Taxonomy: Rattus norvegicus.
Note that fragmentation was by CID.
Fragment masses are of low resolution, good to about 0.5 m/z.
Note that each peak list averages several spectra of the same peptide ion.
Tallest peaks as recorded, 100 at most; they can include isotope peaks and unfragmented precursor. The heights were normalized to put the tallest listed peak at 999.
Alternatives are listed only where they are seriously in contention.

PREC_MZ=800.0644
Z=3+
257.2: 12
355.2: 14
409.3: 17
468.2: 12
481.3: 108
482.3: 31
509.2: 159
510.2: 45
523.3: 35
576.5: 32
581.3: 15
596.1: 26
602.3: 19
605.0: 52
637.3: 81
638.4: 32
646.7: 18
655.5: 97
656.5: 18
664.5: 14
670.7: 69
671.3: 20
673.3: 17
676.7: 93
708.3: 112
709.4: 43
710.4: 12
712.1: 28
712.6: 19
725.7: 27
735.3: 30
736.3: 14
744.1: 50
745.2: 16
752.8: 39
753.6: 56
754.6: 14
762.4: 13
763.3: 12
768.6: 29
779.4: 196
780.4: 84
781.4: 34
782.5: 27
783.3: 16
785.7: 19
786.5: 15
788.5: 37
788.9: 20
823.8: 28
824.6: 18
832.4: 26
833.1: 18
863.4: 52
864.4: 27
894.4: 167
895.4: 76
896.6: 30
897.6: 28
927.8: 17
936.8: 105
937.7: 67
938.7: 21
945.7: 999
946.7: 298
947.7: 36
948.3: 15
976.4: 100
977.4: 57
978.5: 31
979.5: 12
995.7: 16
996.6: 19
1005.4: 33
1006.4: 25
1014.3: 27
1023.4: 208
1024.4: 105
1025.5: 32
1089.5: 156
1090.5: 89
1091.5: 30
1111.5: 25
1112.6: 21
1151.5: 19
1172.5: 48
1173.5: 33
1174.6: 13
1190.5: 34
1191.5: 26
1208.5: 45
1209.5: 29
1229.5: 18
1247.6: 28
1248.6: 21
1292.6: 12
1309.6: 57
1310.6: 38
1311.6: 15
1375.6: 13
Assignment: Q(pyro)LFHPEQLITGKEDAANNYAR
Certainty: 99%
Mods: cyclisation to pyroglutamate on Q1 | Elemental formula: C106H160N30O34 | Calculated monoisotopic mass: 2397.1713 Da | Intensity explained: 65% | Residues the ladder does not order: Q1-F3, P5-E6, N18-R21
Matched peaks: a4 = 481.3 | b4 = 509.2 | b4 iso1 = 510.2 | y4 = 523.3 | y10++ = 576.5 | y11++ = 605.0 | y5 = 637.3 | y5 iso1 = 638.4 | y12++ = 655.5 | y18+++ = 676.7 | y6 = 708.3 | y6 iso1 = 709.4 | b6 = 735.3 | b6 iso1 = 736.3 | b13++ = 752.8 | y14++ = 768.6 | y7 = 779.4 | y7 iso1 = 780.4 | y15++ = 832.4 | b7 = 863.4 | b7 iso1 = 864.4 | y8 = 894.4 | y8 iso1 = 895.4 | y17++ = 945.7 | b8 = 976.4 | b8 iso1 = 977.4 | y9 = 1023.4 | y9 iso1 = 1024.4 | b9 = 1089.5 | b9 iso1 = 1090.5 | y10 = 1151.5 | y11 = 1208.5 | y11 iso1 = 1209.5 | b11 = 1247.6 | b11 iso1 = 1248.6 | y12 = 1309.6 | y12 iso1 = 1310.6